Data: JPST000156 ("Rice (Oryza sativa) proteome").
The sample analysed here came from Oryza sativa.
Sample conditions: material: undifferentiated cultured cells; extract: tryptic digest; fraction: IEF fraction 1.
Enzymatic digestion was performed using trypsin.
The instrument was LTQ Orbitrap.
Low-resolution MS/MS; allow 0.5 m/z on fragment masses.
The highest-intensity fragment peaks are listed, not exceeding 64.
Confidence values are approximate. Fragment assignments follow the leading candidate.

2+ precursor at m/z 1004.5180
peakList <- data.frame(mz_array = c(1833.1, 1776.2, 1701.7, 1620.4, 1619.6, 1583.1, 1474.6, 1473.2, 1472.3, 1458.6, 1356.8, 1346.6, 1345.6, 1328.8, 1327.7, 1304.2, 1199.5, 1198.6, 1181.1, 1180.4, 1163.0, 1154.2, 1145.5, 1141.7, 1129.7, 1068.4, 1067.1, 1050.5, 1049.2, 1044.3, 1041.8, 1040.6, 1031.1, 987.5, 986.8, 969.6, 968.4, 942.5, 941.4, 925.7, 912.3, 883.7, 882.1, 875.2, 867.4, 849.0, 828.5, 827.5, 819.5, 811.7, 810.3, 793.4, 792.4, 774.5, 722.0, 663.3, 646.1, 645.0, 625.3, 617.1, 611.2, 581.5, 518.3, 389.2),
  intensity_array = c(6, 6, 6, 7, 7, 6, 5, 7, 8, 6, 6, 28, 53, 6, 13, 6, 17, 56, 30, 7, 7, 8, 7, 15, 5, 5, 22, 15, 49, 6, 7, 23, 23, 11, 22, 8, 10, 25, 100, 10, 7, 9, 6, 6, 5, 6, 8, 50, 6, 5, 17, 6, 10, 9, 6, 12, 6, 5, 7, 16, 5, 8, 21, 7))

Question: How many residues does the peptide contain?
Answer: 18 amino acid residues.

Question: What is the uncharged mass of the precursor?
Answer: 2007.021 Da; that is (m/z − 1.00728) times 2.

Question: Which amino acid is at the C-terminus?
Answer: Arginine [R].

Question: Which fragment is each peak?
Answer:
- 389.2: y_3 +DVR
- 518.3: y_4 +E
- 617.1: y_5 +V
- 827.5: y_7 +PI
- 941.4: y_8 +N
- 1040.6: y_9 +V
- 1141.7: y_10 +T
- 1198.6: y_11 +G
- 1345.6: y_12 +F
- 1458.6: y_13 +I
- 663.3: b_6
- 810.3: b_7 +F
- 867.4: b_8 +G
- 968.4: b_9 +T
- 1619.6: b_15
- 1327.7: y_12-H2O
- 792.4: b_7-H2O
- 793.4: b_7-H2O iso1
- 828.5: y_7 iso1
- 942.5: y_8 iso1
- 1041.8: y_9 iso1
- 1199.5: y_11 iso1
- 1328.8: y_12-H2O iso1
- 1346.6: y_12 iso1

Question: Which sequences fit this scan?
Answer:
1) IDFSSIFGTVNPIVEDVR [0.99]

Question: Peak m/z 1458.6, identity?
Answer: You are looking at y_13 at m/z 1458.6, which corresponds to the last 13 residues (IFGTVNPIVEDVR), charge 1+.

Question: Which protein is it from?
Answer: Histidinol dehydrogenase, chloroplastic (HDH, Q5NAY4), residues 61 to 78.

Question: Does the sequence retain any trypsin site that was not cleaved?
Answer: Zero.